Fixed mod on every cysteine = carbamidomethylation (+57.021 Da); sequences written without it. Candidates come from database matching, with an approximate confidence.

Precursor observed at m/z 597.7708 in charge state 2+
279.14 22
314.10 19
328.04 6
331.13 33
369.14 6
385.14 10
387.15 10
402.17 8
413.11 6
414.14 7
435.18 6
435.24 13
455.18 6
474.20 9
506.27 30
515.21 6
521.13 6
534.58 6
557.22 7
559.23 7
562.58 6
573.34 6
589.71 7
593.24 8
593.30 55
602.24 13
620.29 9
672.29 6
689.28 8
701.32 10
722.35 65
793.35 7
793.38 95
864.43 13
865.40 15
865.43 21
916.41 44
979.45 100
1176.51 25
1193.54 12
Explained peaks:
279.14  y2 +PY
435.24  y3 +R
506.27  y4 +A
593.30  y5 +S
722.35  y6 +E
793.38  y7 +A
864.43  y8 +A
979.45  y9 +D
331.13  b3 +SQD
402.17  b4 +A
602.24  b6 +AE
689.28  b7 +S
916.41  b9 +AR
314.10  b3-NH3
385.14  b4-NH3
455.18  b5-H2O
387.15  internal DAAE
What it could be:
#1 SQDAAESARPY (confident)
Formula: C49H75N15O20 | Calculated mass: 1193.5313 Da | Precursor mass error: -3.5 ppm | Explained intensity: 73% | Backbone bonds with an ion: 8 of 10 | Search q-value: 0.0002 | From protein: ATP synthase gamma chain (atpG, B8H5I1) | Protein positions: 35-45 | Protein's organism: Caulobacter vibrioides | Peptide ends: one end was not made by the enzyme | Order not shown by the fragments: S1-Q2, P10-Y11

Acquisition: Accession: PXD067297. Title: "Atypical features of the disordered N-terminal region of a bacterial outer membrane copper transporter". The sample material stems from Caulobacter vibrioides NA1000. Recorded for this sample: strain: NA1000; medium: PYE. Cleaved with trypsin. Instrument: timsTOF Pro.